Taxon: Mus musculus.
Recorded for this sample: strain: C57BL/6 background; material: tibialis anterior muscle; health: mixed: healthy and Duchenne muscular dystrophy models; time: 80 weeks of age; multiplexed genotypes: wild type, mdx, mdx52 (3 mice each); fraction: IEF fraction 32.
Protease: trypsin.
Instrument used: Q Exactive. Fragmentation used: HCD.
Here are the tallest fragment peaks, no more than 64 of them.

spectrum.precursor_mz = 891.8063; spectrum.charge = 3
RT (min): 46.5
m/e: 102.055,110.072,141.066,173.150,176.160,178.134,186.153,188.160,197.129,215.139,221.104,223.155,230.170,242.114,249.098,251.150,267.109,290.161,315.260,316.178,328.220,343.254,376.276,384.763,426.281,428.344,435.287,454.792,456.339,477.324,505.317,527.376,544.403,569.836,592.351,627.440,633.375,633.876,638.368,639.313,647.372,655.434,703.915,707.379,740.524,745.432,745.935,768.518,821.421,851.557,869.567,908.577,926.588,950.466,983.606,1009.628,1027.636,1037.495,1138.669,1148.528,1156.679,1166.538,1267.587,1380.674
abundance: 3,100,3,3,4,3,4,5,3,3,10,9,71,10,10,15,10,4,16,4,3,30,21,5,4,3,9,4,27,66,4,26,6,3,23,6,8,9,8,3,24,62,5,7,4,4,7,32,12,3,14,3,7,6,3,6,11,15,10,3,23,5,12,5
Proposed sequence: (+229.16)-ILAQITGTEHLTESENDN(+0.98)TK(+229.16) (confidence 0.99)
Chemical formula: C108[13C]8H191N27[15N]2O42; Calculated monoisotopic mass: 2672.3910 Da; Share of listed intensity explained: 86%; Cleavages seen: 19 of 19; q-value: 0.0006
Identified fragments:
mz,ion
376.276,y1
477.324,y2
592.351,y3
707.379,y4
821.421,y5
950.466,y6
1037.495,y7
1166.538,y8
1267.587,y9
1380.674,y10
343.254,b1
456.339,b2
527.376,b3
655.434,b4
768.518,b5
869.567,b6
926.588,b7
1027.636,b8
1156.679,b9
647.372,b10 2+
703.915,b11 2+
1148.528,y8-H2O
851.557,b6-H2O
908.577,b7-H2O
1009.628,b8-H2O
1138.669,b9-H2O
638.368,b10-H2O 2+
745.432,b12-H2O 2+
315.260,a1
428.344,a2
627.440,a4
740.524,a5
197.129,int(IT-H2O)
215.139,int(IT)
223.155,int(HL-CO)
249.098,int(EH-H2O)
251.150,int(HL)
267.109,int(EH)
102.055,immonium E
110.072,immonium H
230.170,tag ion